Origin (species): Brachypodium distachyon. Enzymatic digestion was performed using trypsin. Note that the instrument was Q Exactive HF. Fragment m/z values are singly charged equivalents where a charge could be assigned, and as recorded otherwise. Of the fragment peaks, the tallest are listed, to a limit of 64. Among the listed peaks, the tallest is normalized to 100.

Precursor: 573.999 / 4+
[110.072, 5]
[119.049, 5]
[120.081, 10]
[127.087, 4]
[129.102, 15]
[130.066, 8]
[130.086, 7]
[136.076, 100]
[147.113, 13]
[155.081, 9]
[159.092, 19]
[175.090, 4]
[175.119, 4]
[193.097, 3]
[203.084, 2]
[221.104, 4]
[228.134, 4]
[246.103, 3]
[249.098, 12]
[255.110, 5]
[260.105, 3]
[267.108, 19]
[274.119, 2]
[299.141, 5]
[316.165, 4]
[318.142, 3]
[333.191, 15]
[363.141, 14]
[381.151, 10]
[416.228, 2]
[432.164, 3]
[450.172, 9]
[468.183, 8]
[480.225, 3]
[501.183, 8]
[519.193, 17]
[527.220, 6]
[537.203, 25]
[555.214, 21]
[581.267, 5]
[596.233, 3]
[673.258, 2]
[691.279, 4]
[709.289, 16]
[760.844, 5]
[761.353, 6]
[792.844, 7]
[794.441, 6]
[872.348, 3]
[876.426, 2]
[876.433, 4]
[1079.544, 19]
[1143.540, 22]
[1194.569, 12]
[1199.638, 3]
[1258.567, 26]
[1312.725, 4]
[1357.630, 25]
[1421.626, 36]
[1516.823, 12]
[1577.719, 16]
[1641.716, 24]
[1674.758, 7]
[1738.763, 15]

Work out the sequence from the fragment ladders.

The precursor sits at m/z 573.999 with charge 4+, so the neutral mass is 2291.967 Da.

Start at 19.018 (water plus a proton) and follow the y series from the C-terminus:
y1 147.113: +128.095 = K
y2 333.191: +186.078 = W
y3 480.225: +147.034 = M(+15.99)
y 1143.540: +663.315 = residues left unassigned
y 1258.567: +115.027 = D
y 1421.626: +163.059 = Y
y 1641.716: +220.090 = perhaps G + Y (order unknown)
y 1738.763: +97.047 = P
Spacing between the final y ion and MH+: 554.21 = residues left unassigned

Here is the b series, read from the N-terminus and starting from a proton (1.007):
b2 267.108: +266.101 = perhaps E + H (order unknown)
b3 381.151: +114.043 = N
b4 468.183: +87.032 = S
b5 555.214: +87.031 = S
b7 709.289: +154.075 = perhaps G + P (order unknown)
b8 872.348: +163.059 = Y

b 709.289 plus y 1641.716 differs from the neutral mass plus two protons by 57.02 = G

Combined: {266.101}NSSPGYYD{663.315}M(ox)WK. These steps give only the mass of each gap.

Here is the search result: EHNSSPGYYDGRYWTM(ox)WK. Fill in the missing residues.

266.101 Da is EH, whose residues add up to 266.102.
663.315 Da is GRYWT, whose residues add up to 663.313.
Calculated mass 2291.969 Da; observed 2291.967 Da.

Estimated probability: 99%
Annotation: [(136.076, "imm. Y"), (1421.626, "y_10"), (1258.567, "y_9"), (537.203, "b_5-H2O"), (1357.630, "y_10-CH4SO"), (1641.716, "y_12"), (1143.540, "y_8"), (555.214, "b_5"), (267.108, "b_2"), (159.092, "imm. W"), (1079.544, "y_8-CH4SO"), (1577.719, "y_12-CH4SO"), (709.289, "b_7"), (1738.763, "y_13"), (129.102, "y_1-H2O"), (333.191, "y_2"), (363.141, "b_3-H2O"), (147.113, "y_1"), (1194.569, "y_9-CH4SO"), (249.098, "b_2-H2O"), (381.151, "b_3"), (450.172, "b_4-H2O"), (155.081, "PG internal"), (468.183, "b_4"), (130.086, "y_1-NH3"), (1674.758, "y_13-CH4SO"), (792.844, "y_11^2"), (527.220, "a_5"), (110.072, "imm. H"), (316.165, "y_2-NH3"), (691.279, "b_7-H2O"), (127.087, "PG-CO internal"), (596.233, "PGYYD internal"), (872.348, "b_8"), (480.225, "y_3"), (318.142, "PGY internal"), (416.228, "y_3-CH4SO")]